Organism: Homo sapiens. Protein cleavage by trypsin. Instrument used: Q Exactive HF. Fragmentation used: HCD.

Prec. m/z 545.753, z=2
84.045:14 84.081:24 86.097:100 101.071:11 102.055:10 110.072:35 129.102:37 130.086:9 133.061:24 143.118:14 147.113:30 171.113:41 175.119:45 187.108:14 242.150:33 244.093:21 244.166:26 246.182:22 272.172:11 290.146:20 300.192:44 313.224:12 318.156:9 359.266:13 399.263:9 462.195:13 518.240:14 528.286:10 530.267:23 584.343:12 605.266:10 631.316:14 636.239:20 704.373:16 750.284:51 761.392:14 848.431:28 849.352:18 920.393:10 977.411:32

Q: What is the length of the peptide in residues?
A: It has 10 residues.

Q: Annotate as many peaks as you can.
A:
y_1 +R	175.12
y_2 +D	290.15
y_4 +GD	462.20
y_5 +C(pam)	636.24
y_6 +N	750.28
y_7 +V	849.35
y_8 +A	920.39
y_9 +G	977.41
b_2 +IG	171.11
b_3 +A	242.15
a_2	143.12
immonium L/I	86.10

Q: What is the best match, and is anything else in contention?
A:
1. IGAVNC(pam)GDDR: 99%

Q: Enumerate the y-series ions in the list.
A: y1, y2, y4, y5, y6, y7, y8 and y9.

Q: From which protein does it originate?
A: DnaJ homolog subfamily C member 10 (DNAJC10, Q8IXB1), residues 181 to 190.

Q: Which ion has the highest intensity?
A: m/z 86.097 corresponds to immonium L/I, i.e. the immonium ion of leucine or isoleucine.

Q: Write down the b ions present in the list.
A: b2 and b3.